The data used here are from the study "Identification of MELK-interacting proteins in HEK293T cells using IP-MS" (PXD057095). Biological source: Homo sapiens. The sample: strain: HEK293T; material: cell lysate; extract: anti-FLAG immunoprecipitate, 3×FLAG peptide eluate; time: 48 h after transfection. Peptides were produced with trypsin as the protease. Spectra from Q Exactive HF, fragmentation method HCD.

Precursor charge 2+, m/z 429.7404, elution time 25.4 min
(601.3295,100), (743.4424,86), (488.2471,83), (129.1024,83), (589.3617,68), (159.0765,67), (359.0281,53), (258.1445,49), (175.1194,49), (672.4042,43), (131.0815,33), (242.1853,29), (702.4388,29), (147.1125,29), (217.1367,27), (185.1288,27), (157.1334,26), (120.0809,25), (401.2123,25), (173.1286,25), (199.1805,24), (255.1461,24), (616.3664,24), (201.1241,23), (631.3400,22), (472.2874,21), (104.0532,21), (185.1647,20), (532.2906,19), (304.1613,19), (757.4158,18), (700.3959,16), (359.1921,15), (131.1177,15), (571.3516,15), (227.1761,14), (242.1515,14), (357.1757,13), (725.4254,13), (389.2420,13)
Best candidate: TGVISPER (90%)
Chemical formula: C36H63N11O13; Monoisotopic mass: 857.4607 Da; Error: +6.5 ppm; Explained intensity: 35%; Cleavages seen: 7 of 7; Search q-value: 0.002; Neutral mass: 857.466 Da
Assigned peaks: 601.3295 y5; 488.2471 y4; 159.0765 b2; 258.1445 b3; 175.1194 y1; 131.0815 a2; 401.2123 y3; 304.1613 y2; 757.4158 y7; 700.3959 y6